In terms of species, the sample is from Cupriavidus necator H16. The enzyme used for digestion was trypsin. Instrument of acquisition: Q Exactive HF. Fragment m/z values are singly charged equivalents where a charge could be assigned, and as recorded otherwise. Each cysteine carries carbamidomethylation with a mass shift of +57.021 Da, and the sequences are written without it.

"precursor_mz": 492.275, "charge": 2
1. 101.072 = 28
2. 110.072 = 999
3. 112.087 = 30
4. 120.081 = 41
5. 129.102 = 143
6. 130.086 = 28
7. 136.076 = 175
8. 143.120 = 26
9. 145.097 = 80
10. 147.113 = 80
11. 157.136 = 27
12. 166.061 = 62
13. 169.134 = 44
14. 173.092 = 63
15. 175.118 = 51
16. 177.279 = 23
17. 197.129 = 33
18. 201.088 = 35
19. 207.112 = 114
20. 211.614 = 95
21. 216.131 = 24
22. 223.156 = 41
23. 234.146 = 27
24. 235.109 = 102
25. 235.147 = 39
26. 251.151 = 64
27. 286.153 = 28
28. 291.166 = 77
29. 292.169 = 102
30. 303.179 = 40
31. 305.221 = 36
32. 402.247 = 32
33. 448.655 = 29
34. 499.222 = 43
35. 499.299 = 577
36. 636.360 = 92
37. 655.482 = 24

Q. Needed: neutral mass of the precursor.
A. M = (m/z − 1.00728) × 2 = 982.535 Da.

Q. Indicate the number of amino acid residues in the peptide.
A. The peptide is 9 residues long.

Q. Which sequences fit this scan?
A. YAIHPVAGR - firm

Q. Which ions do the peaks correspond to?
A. {"175.118": "y_1", "303.179": "y_3", "402.247": "y_4", "499.299": "y_5", "636.360": "y_6", "235.109": "b_2", "286.153": "y_3-NH3", "207.112": "a_2", "169.134": "internal PV-CO", "197.129": "internal PV", "223.156": "internal IH-CO", "251.151": "internal IH", "110.072": "imm. H", "112.087": "imm. R-NH3", "136.076": "imm. Y"}

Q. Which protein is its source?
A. NAD(P) transhydrogenase subunit beta (pntB3, Q0K715), residues 369 to 377 (not unique: other genes encoding it, 2).

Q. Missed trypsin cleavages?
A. Missed sites: 0.

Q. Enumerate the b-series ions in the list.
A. b2.